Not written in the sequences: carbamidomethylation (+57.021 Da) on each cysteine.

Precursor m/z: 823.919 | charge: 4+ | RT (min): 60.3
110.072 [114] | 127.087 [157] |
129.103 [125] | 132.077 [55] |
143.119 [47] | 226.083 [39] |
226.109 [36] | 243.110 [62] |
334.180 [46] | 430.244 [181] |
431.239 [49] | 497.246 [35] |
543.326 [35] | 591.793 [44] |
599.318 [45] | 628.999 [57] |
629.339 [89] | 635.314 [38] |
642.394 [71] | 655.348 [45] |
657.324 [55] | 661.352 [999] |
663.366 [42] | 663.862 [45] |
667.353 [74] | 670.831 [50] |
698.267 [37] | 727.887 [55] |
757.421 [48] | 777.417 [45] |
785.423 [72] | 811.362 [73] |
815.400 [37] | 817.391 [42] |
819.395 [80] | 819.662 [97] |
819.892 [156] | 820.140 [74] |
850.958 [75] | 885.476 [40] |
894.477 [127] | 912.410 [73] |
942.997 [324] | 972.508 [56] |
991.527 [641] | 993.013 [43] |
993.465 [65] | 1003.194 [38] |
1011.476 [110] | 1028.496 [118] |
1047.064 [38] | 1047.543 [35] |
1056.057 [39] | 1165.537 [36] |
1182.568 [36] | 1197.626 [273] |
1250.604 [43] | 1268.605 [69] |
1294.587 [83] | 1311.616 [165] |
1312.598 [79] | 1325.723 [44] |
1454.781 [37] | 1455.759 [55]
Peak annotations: nothing assigned
Interpretation: no confident match
Neutral mass: 3291.647 Da

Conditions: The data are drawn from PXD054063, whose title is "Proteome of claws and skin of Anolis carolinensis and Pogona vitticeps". The study covers Anolis carolinensis and Pogona vitticeps. The study tests whether genes linked to claws (hair keratin homologs and epidermal differentiation complex genes EDYM1 and EDCCs) are expressed as proteins in lizard claws. Claws or claw-bearing toes and skin of the green anole and bearded dragon were compared by shotgun proteomics. The peptides come from proteins digested with trypsin. Fragment spectra were generated by HCD and measured on Orbitrap Exploris 480.